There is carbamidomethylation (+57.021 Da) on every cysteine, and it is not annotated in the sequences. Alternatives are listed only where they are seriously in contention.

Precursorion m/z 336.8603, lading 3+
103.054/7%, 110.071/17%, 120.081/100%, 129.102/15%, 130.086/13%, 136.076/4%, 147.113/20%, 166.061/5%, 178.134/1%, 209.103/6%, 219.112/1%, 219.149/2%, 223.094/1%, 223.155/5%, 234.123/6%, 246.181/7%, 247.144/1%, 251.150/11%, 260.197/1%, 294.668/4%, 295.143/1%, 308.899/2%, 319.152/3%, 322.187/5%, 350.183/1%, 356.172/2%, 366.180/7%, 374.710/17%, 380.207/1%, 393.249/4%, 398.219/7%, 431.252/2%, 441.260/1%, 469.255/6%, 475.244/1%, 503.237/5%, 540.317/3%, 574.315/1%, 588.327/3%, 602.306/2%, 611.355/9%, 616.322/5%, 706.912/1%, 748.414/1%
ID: FLHAFFVK
Match probability: 99%
Share of listed intensity explained: 87% | Bonds covered: 7 of 7 | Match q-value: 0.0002 | Observed mass: 1007.559 Da
Labelled peaks: imm H at 110.071, imm F at 120.081, y1-18 at 129.102, y1-17 at 130.086, y1 at 147.113, int HA at 209.103, int AF at 219.112, int FV-28 at 219.149, int LH-28 at 223.155, y2 at 246.181, int FV at 247.144, int LH at 251.150, int FF at 295.143, int LHA at 322.187, int HAF at 356.172, int AFF at 366.180, y6^2 at 374.710, b3-18 at 380.207, y3 at 393.249, b3 at 398.219, y7^2 at 431.252, a4 at 441.260, b4 at 469.255, int HAFF at 503.237, y4 at 540.317, a5 at 588.327, y5 at 611.355, b5 at 616.322, y6 at 748.414

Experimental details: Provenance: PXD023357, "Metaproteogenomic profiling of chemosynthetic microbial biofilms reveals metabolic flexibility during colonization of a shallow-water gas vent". Conditions of this sample: organism: microbial mat metagenome (Epsilon- and Gammaproteobacteria); material: filamentous microbial biofilm; setting: shallow-water marine gas vent, about 3 m depth; extract: total protein, Laemmli buffer and urea, in-gel trypsin digest; method: label-free nanoLC-MS/MS, C18, Q Exactive HF, data-dependent acquisition. enzyme=trypsin.